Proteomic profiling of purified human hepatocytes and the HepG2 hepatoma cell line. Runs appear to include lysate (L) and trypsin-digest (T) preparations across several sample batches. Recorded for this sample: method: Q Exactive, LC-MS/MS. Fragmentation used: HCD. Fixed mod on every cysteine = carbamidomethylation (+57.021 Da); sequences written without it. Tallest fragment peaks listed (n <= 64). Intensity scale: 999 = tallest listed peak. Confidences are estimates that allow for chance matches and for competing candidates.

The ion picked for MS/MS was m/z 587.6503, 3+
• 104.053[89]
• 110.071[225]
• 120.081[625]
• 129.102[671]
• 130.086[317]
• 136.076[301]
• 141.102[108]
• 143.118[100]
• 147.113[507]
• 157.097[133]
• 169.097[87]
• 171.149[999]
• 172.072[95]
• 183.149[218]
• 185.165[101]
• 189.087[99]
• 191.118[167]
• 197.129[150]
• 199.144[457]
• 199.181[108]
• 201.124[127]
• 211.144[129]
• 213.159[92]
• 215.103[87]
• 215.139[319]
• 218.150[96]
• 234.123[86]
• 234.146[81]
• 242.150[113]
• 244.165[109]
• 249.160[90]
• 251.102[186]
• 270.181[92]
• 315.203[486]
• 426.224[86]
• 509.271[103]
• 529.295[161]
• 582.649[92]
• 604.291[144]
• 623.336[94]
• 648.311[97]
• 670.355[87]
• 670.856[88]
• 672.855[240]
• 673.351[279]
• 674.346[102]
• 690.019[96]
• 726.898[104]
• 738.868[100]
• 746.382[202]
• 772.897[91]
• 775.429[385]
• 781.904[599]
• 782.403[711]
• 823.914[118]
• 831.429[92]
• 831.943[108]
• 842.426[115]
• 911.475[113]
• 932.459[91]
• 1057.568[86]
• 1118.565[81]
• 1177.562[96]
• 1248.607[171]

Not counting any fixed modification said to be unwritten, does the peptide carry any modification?
No reportable modification.

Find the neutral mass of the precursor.
The value is 1759.929 Da, the product of (m/z − 1.00728) and 3.

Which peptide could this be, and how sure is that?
{"VVAFTADGERLVGMPAK": 0.99}

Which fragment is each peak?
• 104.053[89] imm M
• 110.071[225] none
• 120.081[625] imm F
• 129.102[671] y1-H2O
• 130.086[317] y1-NH3
• 136.076[301] none
• 141.102[108] internal-PA-CO
• 143.118[100] none
• 147.113[507] y1
• 157.097[133] internal-VG
• 169.097[87] internal-PA
• 171.149[999] a2
• 172.072[95] none
• 183.149[218] none
• 185.165[101] internal-LV-CO
• 189.087[99] none
• 191.118[167] none
• 197.129[150] none
• 199.144[457] b2
• 199.181[108] none
• 201.124[127] y2-NH3
• 211.144[129] none
• 213.159[92] internal-LV
• 215.103[87] none
• 215.139[319] none
• 218.150[96] y2
• 234.123[86] none
• 234.146[81] none
• 242.150[113] none
• 244.165[109] none
• 249.160[90] none
• 251.102[186] none
• 270.181[92] b3
• 315.203[486] y3
• 426.224[86] none
• 509.271[103] none
• 529.295[161] y10++
• 582.649[92] none
• 604.291[144] none
• 623.336[94] none
• 648.311[97] none
• 670.355[87] none
• 670.856[88] none
• 672.855[240] y13++
• 673.351[279] y13++ isotope
• 674.346[102] none
• 690.019[96] none
• 726.898[104] none
• 738.868[100] none
• 746.382[202] y14++
• 772.897[91] y15-H2O++
• 775.429[385] none
• 781.904[599] y15++
• 782.403[711] y15++ isotope
• 823.914[118] none
• 831.429[92] none
• 831.943[108] none
• 842.426[115] none
• 911.475[113] none
• 932.459[91] none
• 1057.568[86] none
• 1118.565[81] none
• 1177.562[96] none
• 1248.607[171] none

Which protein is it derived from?
Stress-70 protein, mitochondrial (HSPA9, P38646), residues 90 to 106.

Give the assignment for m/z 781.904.
The peak at m/z 781.904 belongs to y15++, i.e. the last 15 residues (AFTADGERLVGMPAK), charge 2+.

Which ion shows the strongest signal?
You are looking at a2 at m/z 171.149, which corresponds to the first 2 residues (VV), charge 1+, minus CO.

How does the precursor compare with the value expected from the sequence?
From the calculated m/z, 587.6503, an error of 0.0 ppm follows.